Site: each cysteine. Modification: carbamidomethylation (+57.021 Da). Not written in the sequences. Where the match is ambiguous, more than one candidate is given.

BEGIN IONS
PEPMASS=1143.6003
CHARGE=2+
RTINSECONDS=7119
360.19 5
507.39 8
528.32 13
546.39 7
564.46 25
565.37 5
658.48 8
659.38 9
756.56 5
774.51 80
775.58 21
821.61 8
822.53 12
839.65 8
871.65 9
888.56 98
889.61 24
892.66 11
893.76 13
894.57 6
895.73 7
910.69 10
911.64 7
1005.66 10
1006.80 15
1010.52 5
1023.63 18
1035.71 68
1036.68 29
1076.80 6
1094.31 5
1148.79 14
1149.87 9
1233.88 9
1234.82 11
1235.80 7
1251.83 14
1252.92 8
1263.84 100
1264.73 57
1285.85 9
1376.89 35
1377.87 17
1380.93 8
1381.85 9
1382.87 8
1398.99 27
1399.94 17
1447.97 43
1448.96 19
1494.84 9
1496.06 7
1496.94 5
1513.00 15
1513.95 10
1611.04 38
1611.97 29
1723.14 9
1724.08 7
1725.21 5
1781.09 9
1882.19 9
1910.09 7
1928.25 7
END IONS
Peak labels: 507.39 y4 | 564.46 y5 | 565.37 y5+i | 658.48 b6-18 | 659.38 b6-17 or y6-18 | 756.56 y7-18 | 774.51 y7 | 775.58 y7+i | 821.61 b7-18 | 822.53 b7-17 | 839.65 b7 | 871.65 y8-17 | 888.56 y8 | 889.61 y8+i | 892.66 b8-18 | 910.69 b8 | 911.64 b8+i | 1005.66 b9-18 | 1006.80 b9-17 | 1023.63 b9 | 1035.71 y9 | 1036.68 y9+i | 1148.79 y10 | 1149.87 y10+i | 1233.88 b11-18 | 1234.82 b11-17 | 1235.80 b11-17+i | 1251.83 b11 | 1252.92 b11+i | 1263.84 y11 | 1264.73 y11+i | 1376.89 y12 | 1377.87 y12+i | 1380.93 b12-18 | 1381.85 b12-17 | 1382.87 b12-17+i | 1398.99 b12 | 1399.94 b12+i | 1447.97 y13 | 1448.96 y13+i | 1494.84 b13-18 | 1513.00 b13 | 1513.95 b13+i | 1611.04 y14 | 1611.97 y14+i | 1723.14 b15 | 1781.09 y16 | 1882.19 y17 | 1910.09 b17-17
ID: QIYTGIYAIDLFNPIGFGQR (secure, 99%)
Mods: none
Elemental formula: C108H160N26O29
Monoisotopic mass: 2285.1845 Da
Precursor error: +0.7 ppm
Share of listed intensity explained: 91%
Bond coverage: 12 of 19
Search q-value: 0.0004
Neutral mass: 2285.186 Da
Order taken from the database: Q1-Y3, G5-I6, P14-I15, F17-R20

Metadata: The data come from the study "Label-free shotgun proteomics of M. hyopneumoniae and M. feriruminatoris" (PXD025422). Species in the dataset: Mesomycoplasma hyopneumoniae 232 and Mycoplasma feriruminatoris. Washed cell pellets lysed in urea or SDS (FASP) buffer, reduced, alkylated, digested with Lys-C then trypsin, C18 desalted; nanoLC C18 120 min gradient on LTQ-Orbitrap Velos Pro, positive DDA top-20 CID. Sample conditions: strain: 232; material: cells; medium: Hayflick medium without glucose with 0.5% sodium pyruvate; time: 48 h growth. Protease for the digest: trypsin. Instrument: LTQ Orbitrap Velos; fragmentation: CID. Fragments were measured at unit resolution, so match them within 0.5 m/z.